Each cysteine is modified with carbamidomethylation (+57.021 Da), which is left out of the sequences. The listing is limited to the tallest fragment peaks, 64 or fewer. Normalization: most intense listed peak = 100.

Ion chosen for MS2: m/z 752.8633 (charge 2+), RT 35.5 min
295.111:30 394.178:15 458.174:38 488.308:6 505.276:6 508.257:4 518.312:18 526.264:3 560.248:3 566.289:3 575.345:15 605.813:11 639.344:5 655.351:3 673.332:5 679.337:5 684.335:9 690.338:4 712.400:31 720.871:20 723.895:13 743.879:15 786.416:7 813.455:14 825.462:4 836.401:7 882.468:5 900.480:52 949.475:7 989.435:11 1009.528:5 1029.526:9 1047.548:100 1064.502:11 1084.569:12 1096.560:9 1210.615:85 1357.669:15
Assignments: 488.308 [y4], 575.345 [y5], 712.400 [y6], 813.455 [y7], 900.480 [y8], 1047.548 [y9], 1210.615 [y10], 605.813 [y10 2+], 1357.669 [y11], 679.337 [y11 2+], 295.111 [b2], 458.174 [b3], 882.468 [y8-H2O], 1029.526 [y9-H2O], 394.178 [b3-CH4SO]
Ranked matches:
1) M[Oxidation]FYFSTHSLLDK (prob. 0.99)
Calculated mass: 1503.7068 Da; Bond coverage: 8 of 11; Measured neutral mass: 1503.712 Da; Order not shown by the fragments: L9-K12

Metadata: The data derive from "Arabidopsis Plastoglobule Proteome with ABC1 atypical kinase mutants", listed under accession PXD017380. The sample originates from Arabidopsis thaliana. Sample conditions: strain: Col-0; time: 2.5 weeks growth; medium: soil, 16 hour photoperiod. The digest was prepared with trypsin. MS used: Q Exactive.